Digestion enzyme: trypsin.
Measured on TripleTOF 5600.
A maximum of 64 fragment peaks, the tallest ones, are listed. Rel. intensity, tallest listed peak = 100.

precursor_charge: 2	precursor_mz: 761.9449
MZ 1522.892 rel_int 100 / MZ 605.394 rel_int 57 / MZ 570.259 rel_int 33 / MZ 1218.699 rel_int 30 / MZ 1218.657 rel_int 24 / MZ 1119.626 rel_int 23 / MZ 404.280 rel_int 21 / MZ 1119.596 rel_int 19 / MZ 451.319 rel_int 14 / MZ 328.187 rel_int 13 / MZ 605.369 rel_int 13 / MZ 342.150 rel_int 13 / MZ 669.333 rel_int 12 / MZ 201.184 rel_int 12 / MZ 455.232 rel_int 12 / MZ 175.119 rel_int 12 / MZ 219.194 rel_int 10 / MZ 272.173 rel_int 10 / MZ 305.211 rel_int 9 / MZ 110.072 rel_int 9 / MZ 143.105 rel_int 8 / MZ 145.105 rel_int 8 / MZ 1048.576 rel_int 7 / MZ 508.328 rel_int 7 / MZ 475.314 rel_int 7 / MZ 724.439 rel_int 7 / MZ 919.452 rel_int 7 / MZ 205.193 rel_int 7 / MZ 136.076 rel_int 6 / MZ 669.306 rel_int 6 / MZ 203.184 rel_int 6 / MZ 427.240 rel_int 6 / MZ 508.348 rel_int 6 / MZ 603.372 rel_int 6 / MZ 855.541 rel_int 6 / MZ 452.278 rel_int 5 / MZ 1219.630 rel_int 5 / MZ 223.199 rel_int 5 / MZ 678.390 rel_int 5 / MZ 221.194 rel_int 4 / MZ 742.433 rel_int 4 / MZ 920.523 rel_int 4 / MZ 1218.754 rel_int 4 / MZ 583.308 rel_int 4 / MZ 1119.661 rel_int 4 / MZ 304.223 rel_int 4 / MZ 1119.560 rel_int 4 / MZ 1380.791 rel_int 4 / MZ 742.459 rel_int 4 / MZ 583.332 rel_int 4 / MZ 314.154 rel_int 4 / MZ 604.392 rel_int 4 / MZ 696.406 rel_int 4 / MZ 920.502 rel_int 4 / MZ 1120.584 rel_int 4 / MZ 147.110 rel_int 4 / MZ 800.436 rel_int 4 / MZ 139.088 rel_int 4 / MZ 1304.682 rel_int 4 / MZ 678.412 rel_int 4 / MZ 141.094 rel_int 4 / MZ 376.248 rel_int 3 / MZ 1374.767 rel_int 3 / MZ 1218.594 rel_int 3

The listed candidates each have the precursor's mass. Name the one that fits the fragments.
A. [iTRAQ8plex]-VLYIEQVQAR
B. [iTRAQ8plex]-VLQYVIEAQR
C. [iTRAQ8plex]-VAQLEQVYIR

Result: C, [iTRAQ8plex]-VAQLEQVYIR. For the b and y ions, the match counts are 3 for A, 3 for B and 8 for C.

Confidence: 0.99
Labelled peaks:
175.119  y1 +R
678.390  y5
920.523  y7 +LE
1048.576  y8 +Q
1119.626  y9 +A
404.280  b1 +[iTRAQ8plex]-V
475.314  b2 +A
603.372  b3 +Q
1218.657  b8-NH3
1522.892  p
136.076  Y immonium
305.211  tag ion